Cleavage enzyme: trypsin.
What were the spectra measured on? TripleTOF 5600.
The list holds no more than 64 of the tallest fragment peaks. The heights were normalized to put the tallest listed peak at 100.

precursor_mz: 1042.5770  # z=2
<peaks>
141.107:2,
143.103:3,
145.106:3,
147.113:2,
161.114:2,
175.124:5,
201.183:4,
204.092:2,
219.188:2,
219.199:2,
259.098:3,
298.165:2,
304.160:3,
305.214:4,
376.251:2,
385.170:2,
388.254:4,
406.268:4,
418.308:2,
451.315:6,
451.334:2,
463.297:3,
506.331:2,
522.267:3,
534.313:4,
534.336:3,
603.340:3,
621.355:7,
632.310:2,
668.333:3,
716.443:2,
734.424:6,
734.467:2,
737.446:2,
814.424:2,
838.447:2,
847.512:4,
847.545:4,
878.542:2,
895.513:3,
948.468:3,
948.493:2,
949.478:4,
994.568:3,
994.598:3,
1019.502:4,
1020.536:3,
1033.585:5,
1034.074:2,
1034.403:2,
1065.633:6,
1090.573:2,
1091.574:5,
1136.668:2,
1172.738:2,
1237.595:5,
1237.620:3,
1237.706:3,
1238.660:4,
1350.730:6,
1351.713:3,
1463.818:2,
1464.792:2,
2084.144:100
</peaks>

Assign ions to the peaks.
304.160 y2 +ER, 522.267 y4 +FA, 948.468 y8, 1019.502 y9 +A, 1090.573 y10 +A, 1237.620 y11 +F, 1350.730 y12 +I, 1463.818 y13 +I, 406.268 b1 +[iTRAQ8plex]-T, 534.313 b3 +GA, 621.355 b4 +S, 734.424 b5 +I, 847.512 b6 +I, 994.598 b7 +F, 1065.633 b8 +A, 1136.668 b9 +A, 603.340 b4-H2O, 506.331 a3, 1033.585 precursor-H2O²⁺, 1034.074 precursor-NH3²⁺, 2084.144 precursor, 305.214 whole tag

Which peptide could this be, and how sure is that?
[iTRAQ8plex]-TGASIIFAAPLSEFAER (confidence 99%)

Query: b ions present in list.
b1, b3, b4, b5, b6, b7, b8 and b9.

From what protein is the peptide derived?
K Homology domain-containing protein (Ahy_Scaffold1g107488, A0A444WW56), residues 322 to 338.

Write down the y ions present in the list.
y2, y4, y8, y9, y10, y11, y12 and y13.